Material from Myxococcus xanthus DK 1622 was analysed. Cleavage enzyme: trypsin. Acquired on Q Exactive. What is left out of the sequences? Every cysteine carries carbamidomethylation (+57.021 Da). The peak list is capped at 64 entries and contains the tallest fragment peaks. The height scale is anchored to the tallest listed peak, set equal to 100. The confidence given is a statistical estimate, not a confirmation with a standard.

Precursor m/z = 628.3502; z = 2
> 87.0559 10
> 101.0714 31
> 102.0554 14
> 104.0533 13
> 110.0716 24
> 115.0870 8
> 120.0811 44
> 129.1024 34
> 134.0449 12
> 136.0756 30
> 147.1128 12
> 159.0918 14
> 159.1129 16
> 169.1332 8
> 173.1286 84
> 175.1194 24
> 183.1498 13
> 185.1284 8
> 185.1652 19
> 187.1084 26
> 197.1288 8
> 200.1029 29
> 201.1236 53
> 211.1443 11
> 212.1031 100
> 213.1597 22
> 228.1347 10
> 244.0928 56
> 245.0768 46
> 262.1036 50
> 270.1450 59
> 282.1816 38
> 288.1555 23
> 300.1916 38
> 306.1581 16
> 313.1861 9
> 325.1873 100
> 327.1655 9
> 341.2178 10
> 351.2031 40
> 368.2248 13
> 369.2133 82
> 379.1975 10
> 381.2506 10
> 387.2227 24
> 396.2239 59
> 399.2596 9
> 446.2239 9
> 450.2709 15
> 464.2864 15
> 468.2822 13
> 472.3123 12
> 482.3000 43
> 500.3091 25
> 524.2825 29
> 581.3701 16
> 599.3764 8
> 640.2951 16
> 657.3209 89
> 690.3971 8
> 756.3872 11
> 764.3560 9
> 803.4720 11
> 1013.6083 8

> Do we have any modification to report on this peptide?
No, none.

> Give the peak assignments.
imm(N)	87.06
imm(Q)	101.07
y(1)	134.04
internal SV-28	159.11
internal VP-28	169.13
a(2)	173.13
internal LA	185.13
internal VL-28	185.17
internal SV	187.11
internal VP	197.13
internal AQ	200.10
b(2)	201.12
internal PN	212.10
internal VL	213.16
internal NL	228.13
y(2)-18	244.09
y(2)-17	245.08
y(2)	262.10
b(3)-18	270.15
internal LSV-18	282.18
b(3)	288.16
internal LSV	300.19
internal LAQ	313.19
internal PNL	325.19
b(4)-18	369.21
b(4)	387.22
internal PNLA	396.22
internal SVLV	399.26
y(4)	446.22
a(5)	472.31
b(5)-18	482.30
b(5)	500.31
internal PNLAQ	524.28
b(6)-18	581.37
b(6)	599.38
y(6)-17	640.30
y(6)	657.32
y(7)	756.39

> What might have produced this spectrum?
SLSVLVPNLAQD, 0.99

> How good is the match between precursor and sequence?
m/z calculated: 628.3483. Resulting error: +3.1 ppm.

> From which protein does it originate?
Esterase (MXAN_4392, Q1D458), residues 324 to 335.

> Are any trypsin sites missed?
Missed sites: 0.